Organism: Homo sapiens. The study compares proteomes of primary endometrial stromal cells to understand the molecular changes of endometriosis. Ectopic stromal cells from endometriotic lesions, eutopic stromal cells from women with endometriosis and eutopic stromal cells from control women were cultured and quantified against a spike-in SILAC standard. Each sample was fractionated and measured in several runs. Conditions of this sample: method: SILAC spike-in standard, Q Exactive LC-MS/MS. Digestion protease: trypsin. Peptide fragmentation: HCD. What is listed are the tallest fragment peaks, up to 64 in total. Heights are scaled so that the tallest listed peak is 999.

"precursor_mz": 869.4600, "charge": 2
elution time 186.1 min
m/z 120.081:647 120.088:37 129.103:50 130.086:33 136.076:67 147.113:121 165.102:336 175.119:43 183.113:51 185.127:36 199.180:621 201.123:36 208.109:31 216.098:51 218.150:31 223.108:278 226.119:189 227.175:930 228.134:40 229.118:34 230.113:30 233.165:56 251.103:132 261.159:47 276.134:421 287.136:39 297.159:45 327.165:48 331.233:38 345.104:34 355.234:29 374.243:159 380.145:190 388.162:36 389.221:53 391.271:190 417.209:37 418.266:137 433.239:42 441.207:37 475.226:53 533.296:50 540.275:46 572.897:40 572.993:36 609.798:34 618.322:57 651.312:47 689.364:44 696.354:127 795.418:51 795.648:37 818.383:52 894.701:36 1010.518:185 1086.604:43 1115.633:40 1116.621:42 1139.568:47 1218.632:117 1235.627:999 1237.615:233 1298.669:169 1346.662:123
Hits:
1. ILFQPQTNVYDSLAK with an M+1 precursor (confidence 75%)
2. ILFQ(+0.98)PQTNVYDSLAK (confidence 15%)
Source protein: Protein transport protein Sec24D (SEC24D, O94855)
Neutral mass: 1736.905 Da (M+1 peak)
Interpreted peaks, assuming the first: 147.113 [y1 +K], 218.150 [y2 +A], 331.233 [y3 +L], 418.266 [y4 +S], 533.296 [y5 +D], 696.354 [y6 +Y], 795.418 [y7 +V], 1010.518 [y9 +TN], 1235.627 [y11 +PQ], 618.322 [y11^2], 227.175 [b2 +IL], 374.243 [b3 +F], 129.103 [y1-18], 130.086 [y1-17], 201.123 [y2-17], 609.798 [y11-17^2], 1346.662 [y12-17], 199.180 [a2], 185.127 [int. LA], 216.098 [int. TN], 226.119 [int. QP], 230.113 [int. QT], 233.165 [int. LF-28], 261.159 [int. LF], 276.134 [int. FQ], 327.165 [int. PQT], 389.221 [int. LFQ], 441.207 [int. PQTN], 540.275 [int. PQTNV], 120.081 [imm. F], 136.076 [imm. Y]